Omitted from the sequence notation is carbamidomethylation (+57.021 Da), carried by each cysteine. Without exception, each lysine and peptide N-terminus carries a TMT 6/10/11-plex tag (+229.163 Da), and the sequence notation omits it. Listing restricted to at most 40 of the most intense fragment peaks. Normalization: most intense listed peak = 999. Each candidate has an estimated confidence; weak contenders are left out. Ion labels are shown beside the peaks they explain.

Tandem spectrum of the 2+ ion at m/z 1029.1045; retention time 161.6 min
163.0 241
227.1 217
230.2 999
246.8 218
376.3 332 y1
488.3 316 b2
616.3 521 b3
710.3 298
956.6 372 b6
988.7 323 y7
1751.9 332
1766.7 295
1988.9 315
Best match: EEQIVQLLNSVQAK
Posterior probability: 0.90
Elemental formula: C85[13C]8H159N21[15N]2O28 | Precursor mass error: +0.5 ppm | Matched intensity: 39% | Bonds covered: 5 of 13 | Protein: ATP-dependent DNA/RNA helicase DHX36 (Dhx36, Q8VHK9) | Location: 85-98 | Stretches of unproven order: E1-E2, I4-Q6, L8-A13

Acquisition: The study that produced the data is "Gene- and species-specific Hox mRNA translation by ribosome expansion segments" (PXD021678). organism=Mus musculus. Sample details: strain: FVB; material: embryo lysate; time: embryonic day 11.5; extract: 4xS1m aptamer RNA pulldown, RNase A eluate. Protease for the digest: trypsin. Fragmentation was carried out by HCD, with LTQ Orbitrap Elite as the instrument. The fragment scans are low resolution (about ±0.5 m/z).